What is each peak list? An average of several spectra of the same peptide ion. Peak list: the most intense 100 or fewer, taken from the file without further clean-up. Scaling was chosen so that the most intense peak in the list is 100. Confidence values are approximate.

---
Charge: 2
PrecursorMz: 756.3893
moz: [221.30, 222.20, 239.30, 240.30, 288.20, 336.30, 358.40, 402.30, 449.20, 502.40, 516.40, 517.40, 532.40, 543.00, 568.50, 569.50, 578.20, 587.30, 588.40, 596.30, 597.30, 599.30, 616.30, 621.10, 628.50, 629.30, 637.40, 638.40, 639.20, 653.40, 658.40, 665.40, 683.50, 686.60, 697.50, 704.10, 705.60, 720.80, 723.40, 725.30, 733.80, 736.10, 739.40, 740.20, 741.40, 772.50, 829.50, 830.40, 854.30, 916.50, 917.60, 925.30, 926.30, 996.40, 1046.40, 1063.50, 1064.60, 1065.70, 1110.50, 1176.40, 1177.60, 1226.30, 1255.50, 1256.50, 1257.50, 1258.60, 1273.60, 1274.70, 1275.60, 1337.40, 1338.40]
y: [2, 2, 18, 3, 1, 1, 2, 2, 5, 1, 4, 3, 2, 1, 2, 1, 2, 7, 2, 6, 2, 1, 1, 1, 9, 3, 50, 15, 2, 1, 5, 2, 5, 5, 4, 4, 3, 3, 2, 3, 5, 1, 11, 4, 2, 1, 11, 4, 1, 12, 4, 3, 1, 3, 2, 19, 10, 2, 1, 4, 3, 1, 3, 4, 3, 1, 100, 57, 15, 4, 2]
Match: THPIFSGNAANNLR
Assignment confidence: 99%
Not ruled out: none
Chemical formula: C65H102N22O20
Theoretical neutral mass: 1510.7641 Da
Stretches of unproven order: T1-H2, P3-I4, G7-N8, N11-R14
Interpreted peaks:
221.30 b2-H2O
239.30 b2
449.20 b4
516.40 y4
587.30 y5
588.40 y5 M+1
596.30 b5
597.30 b5 M+1
628.50 y12-H2O++
637.40 y12++
658.40 y6
683.50 b6
829.50 y8
830.40 y8 M+1
916.50 y9
917.60 y9 M+1
925.30 b9
926.30 b9 M+1
996.40 b10
1063.50 y10
1064.60 y10 M+1
1256.50 y12-NH3
1257.50 y12-NH3 M+1
1273.60 y12
1274.70 y12 M+1

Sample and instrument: Sample from Escherichia coli. Acquired with CID fragmentation. Low-resolution MS/MS; allow 0.5 m/z on fragment masses.